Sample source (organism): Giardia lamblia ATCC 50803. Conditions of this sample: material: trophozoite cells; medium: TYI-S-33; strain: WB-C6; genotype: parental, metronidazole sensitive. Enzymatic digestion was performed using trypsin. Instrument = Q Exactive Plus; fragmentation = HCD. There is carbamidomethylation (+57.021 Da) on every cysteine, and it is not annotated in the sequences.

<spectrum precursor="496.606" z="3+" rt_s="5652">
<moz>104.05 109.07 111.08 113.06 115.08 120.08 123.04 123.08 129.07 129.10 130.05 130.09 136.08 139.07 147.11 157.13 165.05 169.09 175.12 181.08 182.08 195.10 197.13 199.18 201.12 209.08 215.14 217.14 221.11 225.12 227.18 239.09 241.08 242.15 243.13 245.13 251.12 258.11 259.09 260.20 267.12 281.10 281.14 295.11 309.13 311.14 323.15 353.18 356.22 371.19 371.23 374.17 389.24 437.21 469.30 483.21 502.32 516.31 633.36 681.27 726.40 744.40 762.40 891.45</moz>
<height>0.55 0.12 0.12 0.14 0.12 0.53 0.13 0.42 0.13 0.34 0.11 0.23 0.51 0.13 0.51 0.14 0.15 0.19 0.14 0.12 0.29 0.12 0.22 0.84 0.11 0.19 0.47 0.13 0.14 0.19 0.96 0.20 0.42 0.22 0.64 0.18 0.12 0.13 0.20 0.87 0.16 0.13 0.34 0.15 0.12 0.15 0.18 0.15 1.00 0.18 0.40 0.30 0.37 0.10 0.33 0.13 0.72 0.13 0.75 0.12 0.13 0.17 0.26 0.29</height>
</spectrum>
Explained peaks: 104.05 (imm. M), 129.10 (y1-H2O), 130.09 (y1-NH3), 147.11 (y1), 199.18 (a2), 215.14 (int LE-CO), 217.14 (int ML-CO), 225.12 (int LE-H2O), 227.18 (b2), 241.08 (int EE-H2O), 242.15 (int LQ), 243.13 (int LE), 245.13 (int ML), 258.11 (int QE), 259.09 (int EE), 260.20 (y2), 353.18 (int ELQ-H2O), 356.22 (b3), 371.19 (int ELQ), 371.23 (y3-H2O), 374.17 (int EML), 389.24 (y3), 469.30 (b4), 502.32 (y4), 633.36 (y5), 726.40 (b6), 744.40 (y6-H2O), 762.40 (y6), 891.45 (y7)
Peptide call: LLELQEEMLELK
Match probability: 99%